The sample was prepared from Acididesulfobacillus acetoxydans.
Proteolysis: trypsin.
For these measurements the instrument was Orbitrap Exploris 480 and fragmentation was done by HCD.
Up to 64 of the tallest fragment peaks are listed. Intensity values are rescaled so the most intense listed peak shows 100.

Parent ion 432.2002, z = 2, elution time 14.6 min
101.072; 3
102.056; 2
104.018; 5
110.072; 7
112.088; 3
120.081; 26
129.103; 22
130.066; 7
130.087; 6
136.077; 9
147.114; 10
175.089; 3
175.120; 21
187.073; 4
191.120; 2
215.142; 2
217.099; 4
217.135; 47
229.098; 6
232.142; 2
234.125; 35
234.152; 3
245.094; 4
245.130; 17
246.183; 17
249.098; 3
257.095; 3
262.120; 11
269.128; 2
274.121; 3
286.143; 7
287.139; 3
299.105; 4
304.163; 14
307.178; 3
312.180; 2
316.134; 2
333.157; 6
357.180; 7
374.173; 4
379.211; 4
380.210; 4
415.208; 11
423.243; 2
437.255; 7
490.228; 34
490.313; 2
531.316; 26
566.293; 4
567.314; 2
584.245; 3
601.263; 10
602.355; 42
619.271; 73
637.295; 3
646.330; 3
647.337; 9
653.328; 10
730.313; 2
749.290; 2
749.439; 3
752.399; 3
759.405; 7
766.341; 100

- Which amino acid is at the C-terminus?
  Arginine, R.

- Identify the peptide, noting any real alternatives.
  PFEGEER
Match probability: 98%

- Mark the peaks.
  {"102.06": "Imm-E", "112.09": "Imm-R-NH3", "120.08": "Imm-F", "175.12": "y_1", "187.07": "int EG", "217.14": "a_2", "245.13": "b_2", "287.14": "y_2-NH3", "304.16": "y_2", "374.17": "b_3", "490.23": "y_4", "601.26": "y_5-H2O", "619.27": "y_5", "766.34": "y_6"}

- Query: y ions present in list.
  y1, y2, y4, y5 and y6.